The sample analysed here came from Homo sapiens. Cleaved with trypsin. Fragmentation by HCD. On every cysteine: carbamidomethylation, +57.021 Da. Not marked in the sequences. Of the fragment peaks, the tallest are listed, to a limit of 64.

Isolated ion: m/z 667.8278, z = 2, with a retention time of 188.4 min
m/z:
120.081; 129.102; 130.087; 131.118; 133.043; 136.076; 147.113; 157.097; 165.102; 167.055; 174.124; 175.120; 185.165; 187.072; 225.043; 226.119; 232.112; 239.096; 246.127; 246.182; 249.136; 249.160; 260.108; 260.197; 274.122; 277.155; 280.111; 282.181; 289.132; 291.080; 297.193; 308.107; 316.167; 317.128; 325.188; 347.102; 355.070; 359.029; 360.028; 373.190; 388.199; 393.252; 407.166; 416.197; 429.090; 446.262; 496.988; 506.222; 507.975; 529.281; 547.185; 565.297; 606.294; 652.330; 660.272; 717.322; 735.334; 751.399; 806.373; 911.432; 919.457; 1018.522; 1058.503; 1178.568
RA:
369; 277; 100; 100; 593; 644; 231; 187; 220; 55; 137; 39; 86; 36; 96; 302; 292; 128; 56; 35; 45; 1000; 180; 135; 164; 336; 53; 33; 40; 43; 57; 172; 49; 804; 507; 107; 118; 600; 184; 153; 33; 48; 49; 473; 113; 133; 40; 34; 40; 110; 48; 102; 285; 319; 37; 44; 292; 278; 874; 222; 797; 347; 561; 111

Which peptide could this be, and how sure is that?
(+43.01)-LCVIAECGELK
Confidence: 99%

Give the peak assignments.
129.102	a1
130.087	y1-NH3
133.043	immonium C(cam)
147.113	y1
157.097	b1
260.197	y2
289.132	a2
317.128	b2
347.102	int(ECG)
373.190	int(CVI)
388.199	a3
416.197	b3
446.262	y4
529.281	b4
606.294	y5
717.322	y6-H2O
735.334	y6
806.373	y7
919.457	y8
1018.522	y9

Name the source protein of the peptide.
Peptidyl-prolyl cis-trans isomerase D (PPID, Q08752), residues 175 to 185.

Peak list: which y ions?
y1, y2, y4, y5, y6, y7, y8 and y9.

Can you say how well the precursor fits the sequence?
Referenced to the computed m/z of 667.8258, the error is +3.0 ppm.

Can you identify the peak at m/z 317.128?
The ion b2 accounts for m/z 317.128: the first 2 residues (LC), charge 1+.